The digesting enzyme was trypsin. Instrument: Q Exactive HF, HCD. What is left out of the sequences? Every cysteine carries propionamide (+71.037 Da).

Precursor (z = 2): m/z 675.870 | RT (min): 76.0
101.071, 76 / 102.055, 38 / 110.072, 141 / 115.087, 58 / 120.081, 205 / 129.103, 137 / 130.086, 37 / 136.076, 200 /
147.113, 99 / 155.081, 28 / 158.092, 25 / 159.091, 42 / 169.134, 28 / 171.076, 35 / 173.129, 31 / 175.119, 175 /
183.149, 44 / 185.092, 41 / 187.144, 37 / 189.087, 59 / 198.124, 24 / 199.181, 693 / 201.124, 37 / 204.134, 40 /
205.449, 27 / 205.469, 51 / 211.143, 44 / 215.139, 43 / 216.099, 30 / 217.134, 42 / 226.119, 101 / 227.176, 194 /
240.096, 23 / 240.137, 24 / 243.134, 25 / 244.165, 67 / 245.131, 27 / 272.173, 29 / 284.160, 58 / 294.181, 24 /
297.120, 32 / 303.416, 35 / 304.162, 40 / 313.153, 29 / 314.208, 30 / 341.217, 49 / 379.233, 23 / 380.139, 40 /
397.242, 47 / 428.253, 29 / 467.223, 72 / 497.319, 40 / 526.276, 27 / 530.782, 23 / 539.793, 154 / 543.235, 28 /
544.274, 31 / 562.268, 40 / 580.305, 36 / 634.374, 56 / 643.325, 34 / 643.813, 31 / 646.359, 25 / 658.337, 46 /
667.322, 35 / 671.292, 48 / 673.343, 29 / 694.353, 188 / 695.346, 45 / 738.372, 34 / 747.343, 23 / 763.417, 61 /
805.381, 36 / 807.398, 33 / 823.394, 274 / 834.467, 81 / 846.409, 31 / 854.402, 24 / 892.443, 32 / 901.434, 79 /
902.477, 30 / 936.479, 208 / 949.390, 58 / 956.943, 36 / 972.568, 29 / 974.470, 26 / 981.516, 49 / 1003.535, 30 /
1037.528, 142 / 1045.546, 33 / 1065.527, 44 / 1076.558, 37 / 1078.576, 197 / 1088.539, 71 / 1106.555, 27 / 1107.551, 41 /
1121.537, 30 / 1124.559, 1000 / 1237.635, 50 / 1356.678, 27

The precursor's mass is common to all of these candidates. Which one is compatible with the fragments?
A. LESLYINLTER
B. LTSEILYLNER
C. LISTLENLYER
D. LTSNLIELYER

C - LISTLENLYER. Counting the matched b and y ions gives 4 for A, 5 for B, 12 for C and 6 for D.

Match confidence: confident, 99%
Interpreted peaks:
m/z 1124.56: y9
m/z 199.18: a2
m/z 823.39: y6
m/z 936.48: y7
m/z 136.08: immonium Y
m/z 227.18: b2
m/z 694.35: y5
m/z 175.12: y1
m/z 1037.53: y8
m/z 467.22: y3
m/z 189.09: int(ST)
m/z 1237.64: y10
m/z 397.24: b4-H2O
m/z 215.14: int(TL)
m/z 304.16: y2
m/z 102.06: immonium E
m/z 201.12: int(IS)
m/z 187.14: int(TL-CO)
m/z 580.31: y4
m/z 805.38: y6-H2O
m/z 171.08: int(ST-H2O)
m/z 173.13: int(IS-CO)
m/z 314.21: b3
m/z 1106.56: y9-H2O
m/z 158.09: y1-NH3
m/z 243.13: int(LE)